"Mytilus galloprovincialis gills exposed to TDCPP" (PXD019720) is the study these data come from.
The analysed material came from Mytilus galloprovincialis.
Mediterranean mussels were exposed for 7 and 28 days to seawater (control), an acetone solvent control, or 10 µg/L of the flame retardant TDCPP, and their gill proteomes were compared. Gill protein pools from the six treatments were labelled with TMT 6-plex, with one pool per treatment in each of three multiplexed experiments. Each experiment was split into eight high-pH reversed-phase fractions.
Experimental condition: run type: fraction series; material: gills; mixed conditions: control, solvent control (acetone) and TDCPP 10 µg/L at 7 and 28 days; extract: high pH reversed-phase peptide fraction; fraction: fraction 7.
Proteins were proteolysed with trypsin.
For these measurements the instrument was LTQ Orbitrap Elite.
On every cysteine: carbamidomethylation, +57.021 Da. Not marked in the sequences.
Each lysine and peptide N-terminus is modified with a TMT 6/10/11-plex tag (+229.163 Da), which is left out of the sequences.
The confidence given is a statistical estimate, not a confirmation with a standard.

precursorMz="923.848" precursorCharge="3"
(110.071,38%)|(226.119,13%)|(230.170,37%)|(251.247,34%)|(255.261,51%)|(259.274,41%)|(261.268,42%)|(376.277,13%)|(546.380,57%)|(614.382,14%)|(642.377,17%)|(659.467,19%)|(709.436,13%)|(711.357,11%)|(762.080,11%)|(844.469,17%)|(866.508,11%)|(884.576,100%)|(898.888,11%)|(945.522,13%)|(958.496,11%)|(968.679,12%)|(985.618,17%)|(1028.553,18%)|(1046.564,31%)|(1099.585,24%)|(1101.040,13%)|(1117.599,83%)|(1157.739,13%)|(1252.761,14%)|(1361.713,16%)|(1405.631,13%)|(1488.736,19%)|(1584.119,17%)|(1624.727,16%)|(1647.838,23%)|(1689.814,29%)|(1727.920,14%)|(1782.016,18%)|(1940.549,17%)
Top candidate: ANNLTTTTAPFATNHTPQIGIK [99%]
Molecular formula: C117[13C]8H203N31[15N]2O37
Calculated monoisotopic mass: 2768.5227 Da
Explained intensity: 56%
Order not fixed by the main ion series: A1-L4, P10-F11, A12-N14, P17-Q18, G20-I21
Annotation:
| m/z | ion |
|---|---|
| 884.576 | y6 |
| 1117.599 | b9 |
| 546.380 | y3 |
| 110.071 | Imm-H |
| 230.170 | tag ion |
| 1046.564 | b8 |
| 1099.585 | b9-H2O |
| 1647.838 | b14 |
| 659.467 | y4 |
| 1028.553 | b8-H2O |
| 642.377 | b4 |
| 844.469 | b6 |
| 985.618 | y7 |
| 1361.713 | b11 |
| 614.382 | a4 |
| 376.277 | y1 |
| 226.119 | int(PQ) |
| 945.522 | b7 |